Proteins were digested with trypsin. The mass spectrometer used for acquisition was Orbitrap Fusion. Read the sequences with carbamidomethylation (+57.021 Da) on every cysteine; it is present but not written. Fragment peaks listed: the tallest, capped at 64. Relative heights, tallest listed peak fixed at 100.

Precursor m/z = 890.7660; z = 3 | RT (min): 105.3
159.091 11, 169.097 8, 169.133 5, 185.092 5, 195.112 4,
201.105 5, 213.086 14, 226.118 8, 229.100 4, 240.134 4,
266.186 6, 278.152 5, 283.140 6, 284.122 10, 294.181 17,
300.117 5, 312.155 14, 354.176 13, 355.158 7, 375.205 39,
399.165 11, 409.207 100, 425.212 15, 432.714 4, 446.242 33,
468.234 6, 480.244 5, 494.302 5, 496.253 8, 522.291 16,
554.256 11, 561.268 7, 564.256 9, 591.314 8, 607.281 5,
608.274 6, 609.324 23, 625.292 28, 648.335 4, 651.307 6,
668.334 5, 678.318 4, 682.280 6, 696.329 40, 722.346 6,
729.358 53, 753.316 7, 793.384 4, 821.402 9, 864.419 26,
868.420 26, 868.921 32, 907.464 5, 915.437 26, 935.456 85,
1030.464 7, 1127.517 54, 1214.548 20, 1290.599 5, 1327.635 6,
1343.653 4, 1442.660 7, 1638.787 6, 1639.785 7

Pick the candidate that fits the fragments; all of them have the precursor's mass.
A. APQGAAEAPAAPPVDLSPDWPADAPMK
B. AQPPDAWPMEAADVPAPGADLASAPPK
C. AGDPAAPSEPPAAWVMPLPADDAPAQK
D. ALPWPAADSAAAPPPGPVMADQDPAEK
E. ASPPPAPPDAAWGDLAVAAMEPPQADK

Option A: APQGAAEAPAAPPVDLSPDWPADAPMK.

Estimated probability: 0.99
Explained peaks: imm(W) (159.091), b2+ (169.097), internal SP (185.092), internal PP (195.112), internal PM-CO (201.105), internal PD (213.086), internal PQ (226.118), internal PM (229.100), internal APA (240.134), y2+ (278.152), internal PQG (283.140), internal PAD (284.122), internal PPV (294.181), internal SPD (300.117), internal PVD (312.155), b4+ (354.176), internal PADA (355.158), y3+ (375.205), internal PDW (399.165), internal PPVD (409.207), b5+ (425.212), y4+ (446.242), b6+ (496.253), internal PPVDL (522.291), internal PQGAAE (554.256), y5+ (561.268), y10++ (564.256), b7-H2O+ (607.281), internal PPVDLS (609.324), b7+ (625.292), a8+ (668.334), b8-H2O+ (678.318), internal PDWPAD (682.280), b8+ (696.329), y7+ (729.358), b9+ (793.384), b10+ (864.419), y16++ (868.420), y16++ iso1 (868.921), a11+ (907.464), y8+ (915.437), b11+ (935.456), y9+ (1030.464), y10+ (1127.517), y11+ (1214.548), y12+ (1327.635), b15+ (1343.653), y13+ (1442.660), y15+ (1638.787), y15+ iso1 (1639.785)